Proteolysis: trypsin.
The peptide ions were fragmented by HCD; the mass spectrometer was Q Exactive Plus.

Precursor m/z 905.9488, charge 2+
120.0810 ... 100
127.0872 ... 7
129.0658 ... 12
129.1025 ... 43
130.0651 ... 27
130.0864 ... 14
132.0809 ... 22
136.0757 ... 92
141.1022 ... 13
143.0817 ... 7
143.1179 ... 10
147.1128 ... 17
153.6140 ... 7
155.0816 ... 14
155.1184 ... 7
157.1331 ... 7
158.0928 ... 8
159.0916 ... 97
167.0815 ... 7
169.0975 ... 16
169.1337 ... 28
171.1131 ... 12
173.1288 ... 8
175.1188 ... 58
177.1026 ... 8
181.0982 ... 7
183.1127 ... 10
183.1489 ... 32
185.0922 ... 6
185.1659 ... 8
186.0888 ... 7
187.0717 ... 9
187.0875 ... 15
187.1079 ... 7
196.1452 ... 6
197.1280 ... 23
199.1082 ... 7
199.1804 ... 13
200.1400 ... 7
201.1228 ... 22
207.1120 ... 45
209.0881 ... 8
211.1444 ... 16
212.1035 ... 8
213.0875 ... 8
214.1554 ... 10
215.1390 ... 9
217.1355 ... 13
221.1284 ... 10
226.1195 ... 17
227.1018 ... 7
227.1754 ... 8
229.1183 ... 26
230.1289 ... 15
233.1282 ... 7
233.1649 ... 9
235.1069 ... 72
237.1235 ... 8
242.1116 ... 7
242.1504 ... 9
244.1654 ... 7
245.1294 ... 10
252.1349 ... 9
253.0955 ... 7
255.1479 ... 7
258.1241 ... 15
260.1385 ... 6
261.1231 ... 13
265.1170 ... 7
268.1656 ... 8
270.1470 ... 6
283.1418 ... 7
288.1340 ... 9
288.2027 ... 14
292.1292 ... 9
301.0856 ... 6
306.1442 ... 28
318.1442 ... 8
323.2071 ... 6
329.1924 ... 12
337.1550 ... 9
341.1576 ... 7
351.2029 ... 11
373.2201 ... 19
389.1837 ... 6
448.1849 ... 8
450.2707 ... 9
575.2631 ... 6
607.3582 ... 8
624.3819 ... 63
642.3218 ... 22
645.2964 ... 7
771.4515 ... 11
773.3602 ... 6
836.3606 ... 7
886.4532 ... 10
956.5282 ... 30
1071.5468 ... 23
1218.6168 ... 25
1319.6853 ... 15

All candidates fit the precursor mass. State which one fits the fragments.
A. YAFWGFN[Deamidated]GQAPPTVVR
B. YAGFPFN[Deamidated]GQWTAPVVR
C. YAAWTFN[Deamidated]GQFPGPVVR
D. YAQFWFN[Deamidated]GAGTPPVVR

C, namely YAAWTFN[Deamidated]GQFPGPVVR. Matches among the b and y ions: 2 for A, 4 for B, 8 for C and 2 for D.

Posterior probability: 99%
Annotation: 120.0810 (immonium F), 127.0872 (internal PG-CO), 136.0757 (immonium Y), 143.0817 (internal AA), 155.0816 (internal PG), 158.0928 (y1-NH3), 159.0916 (immonium W), 169.1337 (internal PV-CO), 175.1188 (y1), 186.0888 (internal GQ), 197.1280 (internal PV), 207.1120 (a2), 230.1289 (internal AW-CO), 235.1069 (b2), 245.1294 (internal FP), 252.1349 (internal PGP), 258.1241 (internal AW), 288.1340 (b3-H2O), 306.1442 (b3), 351.2029 (internal PGPV), 448.1849 (internal FN[Deamidated]GQ), 450.2707 (internal PGPVV), 575.2631 (b5-H2O), 607.3582 (y6-NH3), 624.3819 (y6), 771.4515 (y7), 956.5282 (y9), 1071.5468 (y10), 1218.6168 (y11)